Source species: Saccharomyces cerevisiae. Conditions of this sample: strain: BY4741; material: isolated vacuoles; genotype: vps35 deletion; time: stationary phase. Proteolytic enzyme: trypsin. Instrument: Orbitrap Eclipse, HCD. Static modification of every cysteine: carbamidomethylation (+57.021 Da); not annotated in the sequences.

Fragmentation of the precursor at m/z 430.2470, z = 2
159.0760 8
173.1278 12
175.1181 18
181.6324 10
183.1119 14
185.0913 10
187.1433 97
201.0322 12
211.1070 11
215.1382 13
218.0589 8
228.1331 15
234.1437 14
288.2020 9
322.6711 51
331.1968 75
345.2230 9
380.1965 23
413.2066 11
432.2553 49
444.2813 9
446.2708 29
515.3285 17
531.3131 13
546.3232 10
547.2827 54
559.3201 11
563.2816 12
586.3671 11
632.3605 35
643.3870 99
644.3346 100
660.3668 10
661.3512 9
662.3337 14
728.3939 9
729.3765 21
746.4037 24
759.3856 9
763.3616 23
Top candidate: LNTSLPSK
Estimated confidence: 99%
Error: -1.9 ppm
Intensity explained: 23%
Taxon: Saccharomyces cerevisiae
Precursor neutral mass: 858.479 Da
Annotation: 331.20 = y3; 632.36 = y6; 746.40 = y7; 729.38 = y7-NH3; 228.13 = b2; 234.14 = y2; 531.31 = y5; 211.11 = b2-NH3; 728.39 = y7-H2O; 444.28 = y4